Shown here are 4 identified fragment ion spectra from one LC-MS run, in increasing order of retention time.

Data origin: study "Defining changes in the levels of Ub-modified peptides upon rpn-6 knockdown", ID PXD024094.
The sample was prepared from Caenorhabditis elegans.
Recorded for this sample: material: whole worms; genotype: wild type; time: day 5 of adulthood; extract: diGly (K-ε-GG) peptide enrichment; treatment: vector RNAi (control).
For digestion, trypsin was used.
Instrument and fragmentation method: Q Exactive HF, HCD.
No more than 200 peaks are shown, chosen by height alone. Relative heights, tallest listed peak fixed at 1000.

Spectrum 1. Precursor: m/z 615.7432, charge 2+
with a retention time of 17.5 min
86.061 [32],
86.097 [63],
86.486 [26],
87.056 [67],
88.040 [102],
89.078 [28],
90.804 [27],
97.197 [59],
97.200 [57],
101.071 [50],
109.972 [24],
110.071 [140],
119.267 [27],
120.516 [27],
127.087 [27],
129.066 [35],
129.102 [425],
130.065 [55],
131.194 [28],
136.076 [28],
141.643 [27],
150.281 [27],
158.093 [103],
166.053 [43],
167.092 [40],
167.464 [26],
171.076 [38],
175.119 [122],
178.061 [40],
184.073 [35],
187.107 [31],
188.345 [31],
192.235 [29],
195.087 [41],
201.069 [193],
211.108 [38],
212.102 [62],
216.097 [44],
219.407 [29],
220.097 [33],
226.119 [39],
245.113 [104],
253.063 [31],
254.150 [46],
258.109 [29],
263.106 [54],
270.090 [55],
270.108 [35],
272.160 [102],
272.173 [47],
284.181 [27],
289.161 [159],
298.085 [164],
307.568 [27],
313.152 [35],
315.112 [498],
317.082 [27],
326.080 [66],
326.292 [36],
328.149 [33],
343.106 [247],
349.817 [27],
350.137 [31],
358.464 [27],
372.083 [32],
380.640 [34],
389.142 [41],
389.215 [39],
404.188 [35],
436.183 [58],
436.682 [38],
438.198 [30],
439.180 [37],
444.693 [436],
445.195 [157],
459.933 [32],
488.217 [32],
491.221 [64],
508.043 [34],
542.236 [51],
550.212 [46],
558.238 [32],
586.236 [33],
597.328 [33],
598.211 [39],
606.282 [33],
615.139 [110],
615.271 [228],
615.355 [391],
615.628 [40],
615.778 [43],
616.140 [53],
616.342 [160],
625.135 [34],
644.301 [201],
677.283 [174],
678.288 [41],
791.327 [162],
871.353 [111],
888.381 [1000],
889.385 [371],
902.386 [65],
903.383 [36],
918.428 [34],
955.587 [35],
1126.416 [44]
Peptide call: NC(+125.05)PNGESDGGR
How sure: 99%
Cleavages seen: 7 of 10 | Protein match: CCHC-type domain-containing protein (CELE_K08D12.3, Q966I7) | Position in protein: 18-28 | Measured neutral mass: 1229.472 Da | Order not shown by the fragments: N1-C2, G5-E6
Identified fragments: a1 87.06, immonium D 88.04, y1-NH3 158.09, y1 175.12, int. PN 212.10, y3 289.16, a2 315.11, b2-NH3 326.08, b2 343.11, y4 404.19, y9-NH3++ 436.18, y9-NH3++ isotope 436.68, y9++ 444.69, y9++ isotope 445.20, y5 491.22, y10-NH3++ 550.21, y7 677.28, y7 isotope 678.29, y8 791.33, y9-NH3 871.35, y9 888.38, y9 isotope 889.39

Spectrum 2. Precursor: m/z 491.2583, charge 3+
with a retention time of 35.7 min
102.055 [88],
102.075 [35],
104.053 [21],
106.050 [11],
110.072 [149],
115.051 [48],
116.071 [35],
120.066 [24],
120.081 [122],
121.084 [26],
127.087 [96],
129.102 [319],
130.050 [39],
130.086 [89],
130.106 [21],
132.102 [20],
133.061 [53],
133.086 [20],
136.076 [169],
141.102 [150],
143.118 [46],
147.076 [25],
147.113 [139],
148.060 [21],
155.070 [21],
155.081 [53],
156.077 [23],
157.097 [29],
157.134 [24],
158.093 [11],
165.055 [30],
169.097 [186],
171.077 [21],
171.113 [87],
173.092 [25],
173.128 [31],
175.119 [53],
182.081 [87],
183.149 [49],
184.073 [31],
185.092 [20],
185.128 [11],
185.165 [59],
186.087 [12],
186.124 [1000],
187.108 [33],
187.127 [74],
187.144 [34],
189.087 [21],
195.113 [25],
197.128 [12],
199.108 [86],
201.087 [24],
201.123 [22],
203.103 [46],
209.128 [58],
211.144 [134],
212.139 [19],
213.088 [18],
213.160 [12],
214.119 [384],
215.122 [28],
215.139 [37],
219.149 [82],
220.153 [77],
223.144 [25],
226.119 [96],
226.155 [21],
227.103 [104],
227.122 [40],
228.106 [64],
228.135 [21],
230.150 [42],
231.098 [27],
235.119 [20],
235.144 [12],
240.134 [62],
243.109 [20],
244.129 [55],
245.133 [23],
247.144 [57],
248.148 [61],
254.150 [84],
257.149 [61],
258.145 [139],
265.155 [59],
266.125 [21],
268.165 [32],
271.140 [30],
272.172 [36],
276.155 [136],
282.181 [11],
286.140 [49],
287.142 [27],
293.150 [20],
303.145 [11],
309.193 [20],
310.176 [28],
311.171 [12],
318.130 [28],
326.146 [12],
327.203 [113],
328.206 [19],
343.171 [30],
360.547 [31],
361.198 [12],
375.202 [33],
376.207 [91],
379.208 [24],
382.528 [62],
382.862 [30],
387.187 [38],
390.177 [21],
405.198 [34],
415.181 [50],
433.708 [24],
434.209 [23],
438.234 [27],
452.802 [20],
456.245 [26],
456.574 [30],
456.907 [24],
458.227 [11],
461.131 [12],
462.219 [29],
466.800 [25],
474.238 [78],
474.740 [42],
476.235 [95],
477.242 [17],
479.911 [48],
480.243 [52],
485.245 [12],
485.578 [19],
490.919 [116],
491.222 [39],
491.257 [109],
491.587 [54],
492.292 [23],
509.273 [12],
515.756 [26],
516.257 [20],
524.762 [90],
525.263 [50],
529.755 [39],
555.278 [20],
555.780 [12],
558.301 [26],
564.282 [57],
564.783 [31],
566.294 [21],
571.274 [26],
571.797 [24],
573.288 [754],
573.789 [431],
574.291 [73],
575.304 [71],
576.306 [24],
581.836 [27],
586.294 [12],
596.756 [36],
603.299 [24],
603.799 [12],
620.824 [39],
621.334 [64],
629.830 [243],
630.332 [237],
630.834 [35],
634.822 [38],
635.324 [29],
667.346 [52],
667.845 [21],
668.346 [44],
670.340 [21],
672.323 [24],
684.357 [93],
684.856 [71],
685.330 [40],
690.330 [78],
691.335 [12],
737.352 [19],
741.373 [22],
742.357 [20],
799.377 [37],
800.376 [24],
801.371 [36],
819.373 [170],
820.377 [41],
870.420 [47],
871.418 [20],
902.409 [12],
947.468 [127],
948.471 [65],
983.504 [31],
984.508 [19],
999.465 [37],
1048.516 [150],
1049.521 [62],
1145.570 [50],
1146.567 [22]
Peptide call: NVLPTKEDVAEEK
How sure: 99%
Cleavages seen: 11 of 12 | Protein match: Thymosin beta (tth-1, O17389) | Position in protein: 33-45 | Measured neutral mass: 1470.753 Da | Order not shown by the fragments: N1-V2
Identified fragments: immonium E 102.06, y1-H2O 129.10, y1-NH3 130.09, y1-H2O isotope 130.11, int. VA-CO 143.12, y1 147.11, int. VA 171.11, int. AE-CO 173.09, int. LP-CO 183.15, int. VL-CO 185.17, a2 186.12, a2 isotope 187.13, int. PT 199.11, int. AE 201.09, y3++ 203.10, int. LP 211.14, int. TK-H2O 212.14, int. VL 213.16, b2 214.12, b2 isotope 215.12, int. TK 230.15, y2-H2O 258.15, y2 276.16, int. DVA 286.14, b3-H2O 309.19, b3-NH3 310.18, b3 327.20, b3 isotope 328.21, y10+++ 382.53, y10+++ isotope 382.86, y3-H2O 387.19, y3 405.20, int. EDVA 415.18, int. PTKE 456.25, y4-H2O 458.23, y8++ 474.24, y8++ isotope 474.74, y4 476.24, y4 isotope 477.24, precursor+++ 491.26, precursor+++ isotope 491.59, y9-H2O++ 515.76, y9-H2O++ isotope 516.26, y9++ 524.76, y9++ isotope 525.26, y10-H2O++ 564.28, y10-H2O++ isotope 564.78, int. PTKED 571.27, y10++ 573.29, y10++ isotope 573.79, y10++ 2nd isotope 574.29, y5 575.30, y5 isotope 576.31, y11-H2O++ 620.82, y11++ 629.83, y11++ isotope 630.33, y11++ 2nd isotope 630.83, int. PTKEDV 670.34, y6-H2O 672.32, y6 690.33, y6 isotope 691.34, y7 819.37, y7 isotope 820.38, y8 947.47, y8 isotope 948.47, y9 1048.52, y9 isotope 1049.52, y10 1145.57, y10 isotope 1146.57

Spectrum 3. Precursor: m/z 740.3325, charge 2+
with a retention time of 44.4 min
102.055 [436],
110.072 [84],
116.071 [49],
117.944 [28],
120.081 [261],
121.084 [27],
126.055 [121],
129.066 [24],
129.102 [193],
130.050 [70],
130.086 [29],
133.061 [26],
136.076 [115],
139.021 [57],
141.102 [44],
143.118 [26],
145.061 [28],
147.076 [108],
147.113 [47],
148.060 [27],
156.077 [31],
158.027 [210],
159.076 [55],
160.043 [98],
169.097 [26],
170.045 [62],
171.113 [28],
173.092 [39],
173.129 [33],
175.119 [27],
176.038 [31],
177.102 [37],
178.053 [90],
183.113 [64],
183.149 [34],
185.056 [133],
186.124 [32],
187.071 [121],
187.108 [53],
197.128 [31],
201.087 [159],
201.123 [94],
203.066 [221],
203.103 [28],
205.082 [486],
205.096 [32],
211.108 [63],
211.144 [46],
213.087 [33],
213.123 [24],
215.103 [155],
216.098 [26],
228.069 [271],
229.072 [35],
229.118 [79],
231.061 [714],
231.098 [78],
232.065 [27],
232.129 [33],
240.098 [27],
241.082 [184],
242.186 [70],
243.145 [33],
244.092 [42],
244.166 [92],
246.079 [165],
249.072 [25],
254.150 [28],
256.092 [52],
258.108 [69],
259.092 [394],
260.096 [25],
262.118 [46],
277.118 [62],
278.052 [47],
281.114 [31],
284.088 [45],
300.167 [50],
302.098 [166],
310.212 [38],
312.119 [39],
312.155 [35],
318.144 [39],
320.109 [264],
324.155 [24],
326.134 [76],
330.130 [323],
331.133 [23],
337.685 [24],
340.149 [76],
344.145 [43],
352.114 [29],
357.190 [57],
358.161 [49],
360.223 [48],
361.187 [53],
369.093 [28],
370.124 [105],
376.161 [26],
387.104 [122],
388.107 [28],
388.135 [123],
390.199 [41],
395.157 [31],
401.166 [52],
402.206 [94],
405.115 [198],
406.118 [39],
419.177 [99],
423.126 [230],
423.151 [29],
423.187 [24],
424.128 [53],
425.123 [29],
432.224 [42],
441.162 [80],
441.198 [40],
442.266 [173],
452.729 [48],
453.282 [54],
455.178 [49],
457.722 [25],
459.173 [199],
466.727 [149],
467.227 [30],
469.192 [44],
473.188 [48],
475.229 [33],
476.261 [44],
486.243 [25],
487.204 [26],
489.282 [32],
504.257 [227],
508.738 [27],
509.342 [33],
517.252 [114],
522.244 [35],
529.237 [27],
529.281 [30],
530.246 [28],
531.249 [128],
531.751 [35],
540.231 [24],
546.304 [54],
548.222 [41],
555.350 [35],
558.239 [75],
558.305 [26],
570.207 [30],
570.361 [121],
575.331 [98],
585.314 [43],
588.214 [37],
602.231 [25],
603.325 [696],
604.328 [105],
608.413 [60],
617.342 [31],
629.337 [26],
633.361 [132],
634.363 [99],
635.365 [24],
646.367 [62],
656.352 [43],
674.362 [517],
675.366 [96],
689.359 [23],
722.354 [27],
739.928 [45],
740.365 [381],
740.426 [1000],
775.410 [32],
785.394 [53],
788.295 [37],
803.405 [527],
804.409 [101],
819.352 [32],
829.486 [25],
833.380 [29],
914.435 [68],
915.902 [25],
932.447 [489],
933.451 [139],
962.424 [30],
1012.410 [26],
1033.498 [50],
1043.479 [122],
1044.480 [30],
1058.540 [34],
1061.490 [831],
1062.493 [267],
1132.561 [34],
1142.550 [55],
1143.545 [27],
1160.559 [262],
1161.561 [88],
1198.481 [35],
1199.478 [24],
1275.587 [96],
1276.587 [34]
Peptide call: K(+114.04)GGFVAEEEVDDA
How sure: 99%
Cleavages seen: 10 of 12 | Protein match: PHB domain-containing protein (CELE_T01C8.2, Q22065) | Position in protein: 68-80 | Measured neutral mass: 1478.650 Da | Order not shown by the fragments: K1-G2, D12-A13
Identified fragments: immonium E 102.06, immonium F 120.08, immonium F isotope 121.08, int. VA-CO 143.12, int. VA 171.11, int. AE-CO 173.09, int. GF-CO 177.10, y2-H2O 187.07, int. VD-CO 187.11, int. AE 201.09, int. EV-CO 201.12, int. DD-CO 203.07, y2 205.08, int. GF 205.10, int. EV-H2O 211.11, int. VD 215.10, int. EV 229.12, int. DD 231.06, int. EE-CO 231.10, int. DD isotope 232.07, int. EE-H2O 241.08, int. EE 259.09, int. EE isotope 260.10, int. GGF 262.12, b2 300.17, y3-H2O 302.10, int. AEE-H2O 312.12, y3 320.11, int. EVD-H2O 326.13, int. AEE 330.13, int. AEE isotope 331.13, b6++ 337.69, int. EEV-H2O 340.15, int. EVD 344.15, b3 357.19, int. EEV 358.16, int. GGFV 361.19, int. EEE-H2O 370.12, int. EEE 388.14, y4-H2O 401.17, b7++ 402.21, y4 419.18, b8-H2O++ 457.72, int. AEEE 459.17, b8++ 466.73, b8++ isotope 467.23, int. EEVD 473.19, a4 476.26, b4-H2O 486.24, int. EEEV 487.20, b4 504.26, b9-H2O++ 522.24, b9++ 531.25, b9++ isotope 531.75, y5 548.22, a5 575.33, b5-H2O 585.31, b5 603.33, b5 isotope 604.33, a6 646.37, b6-H2O 656.35, b6 674.36, b6 isotope 675.37, a7 775.41, b7-H2O 785.39, y7-H2O 788.30, b7 803.41, b7 isotope 804.41, b8-H2O 914.44, b8 932.45, b8 isotope 933.45, a9 1033.50, b9-H2O 1043.48, b9-H2O isotope 1044.48, b9 1061.49, b9 isotope 1062.49, a10 1132.56, b10-H2O 1142.55, b10-H2O isotope 1143.55, b10 1160.56, b10 isotope 1161.56, b11 1275.59, b11 isotope 1276.59

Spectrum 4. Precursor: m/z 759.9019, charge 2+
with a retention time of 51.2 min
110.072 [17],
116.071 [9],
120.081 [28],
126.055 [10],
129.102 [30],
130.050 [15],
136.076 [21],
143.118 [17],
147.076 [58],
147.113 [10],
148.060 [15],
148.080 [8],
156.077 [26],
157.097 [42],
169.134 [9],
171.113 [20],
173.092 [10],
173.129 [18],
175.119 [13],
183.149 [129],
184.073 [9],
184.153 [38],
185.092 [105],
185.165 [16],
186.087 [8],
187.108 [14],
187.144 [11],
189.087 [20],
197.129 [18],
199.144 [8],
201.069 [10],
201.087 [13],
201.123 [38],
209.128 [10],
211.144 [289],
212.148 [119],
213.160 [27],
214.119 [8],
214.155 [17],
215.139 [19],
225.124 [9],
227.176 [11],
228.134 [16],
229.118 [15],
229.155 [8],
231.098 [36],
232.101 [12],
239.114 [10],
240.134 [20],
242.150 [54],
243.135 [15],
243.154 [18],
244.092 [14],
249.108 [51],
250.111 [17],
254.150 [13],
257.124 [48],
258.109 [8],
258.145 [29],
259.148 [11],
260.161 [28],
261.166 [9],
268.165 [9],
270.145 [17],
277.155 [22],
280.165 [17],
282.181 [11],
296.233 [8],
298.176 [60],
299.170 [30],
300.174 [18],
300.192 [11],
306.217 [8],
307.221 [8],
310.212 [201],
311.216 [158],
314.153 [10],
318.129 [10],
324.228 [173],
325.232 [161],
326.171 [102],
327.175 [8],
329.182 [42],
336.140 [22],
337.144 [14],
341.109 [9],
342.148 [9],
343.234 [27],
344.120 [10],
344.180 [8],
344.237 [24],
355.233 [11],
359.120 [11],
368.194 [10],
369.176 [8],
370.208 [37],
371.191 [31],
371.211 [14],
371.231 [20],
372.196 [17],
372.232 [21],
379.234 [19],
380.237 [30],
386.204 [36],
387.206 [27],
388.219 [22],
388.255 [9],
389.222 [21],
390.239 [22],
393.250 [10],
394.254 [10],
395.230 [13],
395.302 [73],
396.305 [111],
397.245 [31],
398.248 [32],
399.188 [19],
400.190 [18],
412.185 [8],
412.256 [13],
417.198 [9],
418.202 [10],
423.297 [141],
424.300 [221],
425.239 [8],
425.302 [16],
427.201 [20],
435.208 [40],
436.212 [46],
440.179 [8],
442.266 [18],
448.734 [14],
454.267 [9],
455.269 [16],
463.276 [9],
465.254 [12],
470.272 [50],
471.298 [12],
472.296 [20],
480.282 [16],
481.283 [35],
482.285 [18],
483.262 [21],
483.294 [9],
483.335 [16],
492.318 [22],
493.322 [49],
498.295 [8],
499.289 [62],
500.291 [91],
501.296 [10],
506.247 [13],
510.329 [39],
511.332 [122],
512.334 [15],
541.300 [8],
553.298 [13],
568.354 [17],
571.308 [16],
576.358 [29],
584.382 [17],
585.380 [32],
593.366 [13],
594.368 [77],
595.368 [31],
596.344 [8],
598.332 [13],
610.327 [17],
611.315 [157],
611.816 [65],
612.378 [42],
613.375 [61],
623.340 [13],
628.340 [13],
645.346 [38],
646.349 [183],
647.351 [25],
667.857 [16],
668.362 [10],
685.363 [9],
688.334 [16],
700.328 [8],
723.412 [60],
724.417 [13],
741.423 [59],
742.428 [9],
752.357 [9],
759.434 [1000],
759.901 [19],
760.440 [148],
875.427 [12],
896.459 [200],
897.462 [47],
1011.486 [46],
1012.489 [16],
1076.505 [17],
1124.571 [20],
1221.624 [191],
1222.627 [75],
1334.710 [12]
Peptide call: SPIPLDPNSGAPPTR
How sure: 90%
Cleavages seen: 9 of 14 | Protein match: C-type lectin domain-containing protein (clec-65, O45443) | Position in protein: 315-329 | Measured neutral mass: 1517.789 Da | Order not shown by the fragments: S1-P2, P7-N8, G10-A11, P12-T14
Identified fragments: a2 157.10, y1 175.12, b2 185.09, b3-H2O 280.17, b3 298.18, b4 395.23, y9++ 448.73, y4 470.27, y10++ 506.25, y6 598.33, y12++ 611.32, y12++ isotope 611.82, b6 623.34, y13++ 667.86, y13++ isotope 668.36, y7 685.36, precursor++ 759.90, y9 896.46, y9 isotope 897.46, y10 1011.49, y10 isotope 1012.49, y11 1124.57, y12 1221.62, y12 isotope 1222.63, y13 1334.71